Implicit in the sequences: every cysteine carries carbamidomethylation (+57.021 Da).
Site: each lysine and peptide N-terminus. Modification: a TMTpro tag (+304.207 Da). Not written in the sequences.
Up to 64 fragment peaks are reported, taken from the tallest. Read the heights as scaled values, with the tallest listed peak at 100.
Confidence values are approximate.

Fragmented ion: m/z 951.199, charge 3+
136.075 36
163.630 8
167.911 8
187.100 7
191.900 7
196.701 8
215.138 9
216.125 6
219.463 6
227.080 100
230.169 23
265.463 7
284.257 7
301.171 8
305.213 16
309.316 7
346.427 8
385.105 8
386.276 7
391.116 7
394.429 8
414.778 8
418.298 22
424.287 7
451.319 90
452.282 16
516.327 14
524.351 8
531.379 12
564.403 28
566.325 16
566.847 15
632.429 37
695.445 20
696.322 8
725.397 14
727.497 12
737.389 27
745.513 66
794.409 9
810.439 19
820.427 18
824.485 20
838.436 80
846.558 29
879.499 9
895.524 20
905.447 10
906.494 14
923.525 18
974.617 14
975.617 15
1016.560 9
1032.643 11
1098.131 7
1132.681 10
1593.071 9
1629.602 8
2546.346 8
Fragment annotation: 136.075: Imm-Y | 305.213: tag ion | 418.298: b1+ | 451.319: y1+ | 531.379: b2+ | 564.403: y2+ | 632.429: b3+ | 695.445: y3+ | 727.497: b4-H2O+ | 745.513: b4+ | 824.485: y4+ | 846.558: b5+ | 895.524: y5+ | 974.617: b6+ | 975.617: b6+ isotope | 1132.681: b8+
Plausible peptides: {"ILTITQGTYDGVLYNAEMIK": 0.99}
Mods: only the fixed ones; Calculated mass: 2850.5698 Da; Intensity explained: 42%; Bond coverage: 12 of 19; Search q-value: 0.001; Neutral mass: 2850.575 Da; Residues the ladder does not order: G7-T8, Y9-N15

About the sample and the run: Enzyme used for proteolysis: trypsin. Acquisition was done on Orbitrap Exploris 480. Fragment m/z values are singly charged equivalents where a charge could be assigned, and as recorded otherwise.